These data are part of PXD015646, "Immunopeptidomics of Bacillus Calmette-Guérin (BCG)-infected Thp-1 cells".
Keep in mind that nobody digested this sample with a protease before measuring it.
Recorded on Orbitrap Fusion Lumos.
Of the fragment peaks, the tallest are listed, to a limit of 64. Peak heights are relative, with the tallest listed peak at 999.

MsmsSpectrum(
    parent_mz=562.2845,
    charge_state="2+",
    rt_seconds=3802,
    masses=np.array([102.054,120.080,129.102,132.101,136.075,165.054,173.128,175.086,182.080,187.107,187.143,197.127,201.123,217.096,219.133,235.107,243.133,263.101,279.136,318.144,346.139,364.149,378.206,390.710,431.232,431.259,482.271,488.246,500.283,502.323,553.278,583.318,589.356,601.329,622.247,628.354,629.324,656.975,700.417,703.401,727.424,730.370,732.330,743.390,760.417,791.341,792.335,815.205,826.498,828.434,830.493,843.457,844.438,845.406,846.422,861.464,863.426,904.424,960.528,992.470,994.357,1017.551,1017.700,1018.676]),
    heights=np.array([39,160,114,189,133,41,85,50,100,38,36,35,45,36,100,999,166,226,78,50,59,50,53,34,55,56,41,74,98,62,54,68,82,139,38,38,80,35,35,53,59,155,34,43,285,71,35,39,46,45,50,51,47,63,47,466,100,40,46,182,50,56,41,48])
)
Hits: {"DFTGNSKLEL": "99%"}
Formula: C49H78N12O18
Calculated mass: 1122.5557 Da
Precursor mass error: -1.1 ppm
Matched intensity: 58%
Bond coverage: 7 of 9
Source protein: Neutrophil cytosol factor 4 (NCF4, Q15080)
Residues: 180-189
Explained peaks:
mz,ion
132.101,y1
502.323,y4
589.356,y5
703.401,y6
760.417,y7
861.464,y8
431.232,y8^2
263.101,b2
364.149,b3
622.247,b6
863.426,b8
992.470,b9
243.133,y2-H2O
743.390,y7-NH3
843.457,y8-H2O
844.438,y8-NH3
346.139,b3-H2O
732.330,b7-H2O
845.406,b8-H2O
235.107,a2
553.278,p-H2O^2
102.054,imm. E
120.080,imm. F